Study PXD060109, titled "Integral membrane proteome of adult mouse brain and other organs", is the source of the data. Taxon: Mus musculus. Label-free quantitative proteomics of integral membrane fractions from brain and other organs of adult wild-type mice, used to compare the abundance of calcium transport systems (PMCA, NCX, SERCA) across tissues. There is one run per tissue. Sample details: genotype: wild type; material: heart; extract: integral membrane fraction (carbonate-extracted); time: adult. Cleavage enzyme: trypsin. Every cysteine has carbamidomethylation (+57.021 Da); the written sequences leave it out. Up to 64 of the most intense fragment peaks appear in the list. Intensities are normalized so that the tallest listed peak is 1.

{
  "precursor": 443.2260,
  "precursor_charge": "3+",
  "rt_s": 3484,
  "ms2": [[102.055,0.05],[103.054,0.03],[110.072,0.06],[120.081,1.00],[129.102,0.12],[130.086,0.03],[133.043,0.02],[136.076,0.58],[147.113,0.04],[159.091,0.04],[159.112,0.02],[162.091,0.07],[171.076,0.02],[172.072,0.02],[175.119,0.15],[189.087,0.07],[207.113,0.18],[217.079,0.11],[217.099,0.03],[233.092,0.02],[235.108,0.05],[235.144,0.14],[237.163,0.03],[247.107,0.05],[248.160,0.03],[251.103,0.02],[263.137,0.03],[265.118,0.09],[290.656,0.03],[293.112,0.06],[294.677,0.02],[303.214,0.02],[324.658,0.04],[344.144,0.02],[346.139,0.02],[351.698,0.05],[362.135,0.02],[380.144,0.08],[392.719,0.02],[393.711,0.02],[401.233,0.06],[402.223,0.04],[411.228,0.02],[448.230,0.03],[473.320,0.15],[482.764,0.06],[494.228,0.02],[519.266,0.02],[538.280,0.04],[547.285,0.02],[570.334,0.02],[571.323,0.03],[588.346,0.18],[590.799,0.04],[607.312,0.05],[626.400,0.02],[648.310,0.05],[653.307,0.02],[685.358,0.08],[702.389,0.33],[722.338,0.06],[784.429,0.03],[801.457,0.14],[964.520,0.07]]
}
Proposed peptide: FSEYVNN(+0.98)GLKR
Assignment confidence: secure
Lower-ranked matches: n/a
Molecular formula: C59H90N16O19 | Monoisotopic mass: 1326.6568 Da | Error: -0.5 ppm | Explained intensity: 76% | Backbone bonds with an ion: 9 of 10 | Source protein: Mitochondrial import inner membrane translocase subunit Tim21 (Timm21, Q8CCM6) | Precursor neutral mass: 1326.656 Da
Peak identities: 102.055 [imm. E]; 120.081 [imm. F]; 136.076 [imm. Y]; 175.119 [y1]; 207.113 [a2]; 217.099 [b2-H2O]; 235.108 [b2]; 235.144 [int(YV-CO)]; 237.163 [y4 2+]; 263.137 [int(YV)]; 265.118 [int(EY-CO)]; 293.112 [int(EY)]; 294.677 [y5 2+]; 303.214 [y2]; 346.139 [b3-H2O]; 351.698 [y6 2+]; 362.135 [int(SEY-H2O)]; 380.144 [int(SEY)]; 392.719 [y7-NH3 2+]; 401.233 [y7 2+]; 473.320 [y4]; 482.764 [y8 2+]; 538.280 [y9-H2O 2+]; 547.285 [y9 2+]; 571.323 [y5-NH3]; 588.346 [y5]; 590.799 [y10 2+]; 685.358 [y6-NH3]; 702.389 [y6]; 784.429 [y7-NH3]; 801.457 [y7]; 964.520 [y8]